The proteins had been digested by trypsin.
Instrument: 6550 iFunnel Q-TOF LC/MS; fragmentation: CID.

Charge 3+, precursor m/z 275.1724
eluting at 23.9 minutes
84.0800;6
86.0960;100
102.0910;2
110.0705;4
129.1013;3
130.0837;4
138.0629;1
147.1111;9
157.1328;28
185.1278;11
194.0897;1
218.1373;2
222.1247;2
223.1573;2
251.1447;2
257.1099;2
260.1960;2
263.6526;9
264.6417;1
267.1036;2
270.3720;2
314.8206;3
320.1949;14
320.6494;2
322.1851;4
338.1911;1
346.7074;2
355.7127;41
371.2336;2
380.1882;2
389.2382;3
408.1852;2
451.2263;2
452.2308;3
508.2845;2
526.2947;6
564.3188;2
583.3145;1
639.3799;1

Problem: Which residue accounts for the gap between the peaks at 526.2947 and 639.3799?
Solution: The observed gap, 113.0852, agrees with the residue mass of leucine or isoleucine (L/I), 113.0841.

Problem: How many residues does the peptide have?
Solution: It has 7 residues.

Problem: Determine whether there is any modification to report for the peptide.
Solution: No, none.

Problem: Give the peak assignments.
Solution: 147.1111 y1; 260.1960 y2; 389.2382 y3; 526.2947 y4; 263.6526 y4^2+; 639.3799 y5; 320.1949 y5^2+; 355.7127 y6^2+; 185.1278 b2; 218.1373 b4^2+; 564.3188 b5; 129.1013 y1-H2O; 130.0837 y1-NH3; 371.2336 y3-H2O; 508.2845 y4-H2O; 346.7074 y6-H2O^2+; 157.1328 a2; 322.1851 internal ALH; 451.2263 internal ALHE; 84.0800 K-NH3 immonium; 86.0960 L/I immonium; 110.0705 H immonium

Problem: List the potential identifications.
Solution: LALHELK
Posterior probability: 99%

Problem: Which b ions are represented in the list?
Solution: b2, b4 and b5.

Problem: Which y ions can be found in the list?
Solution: y1, y2, y3, y4, y5 and y6.

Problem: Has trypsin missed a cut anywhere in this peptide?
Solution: No missed cleavages.

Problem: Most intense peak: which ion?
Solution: At m/z 86.0960: L/I immonium, corresponding to the immonium ion of leucine or isoleucine.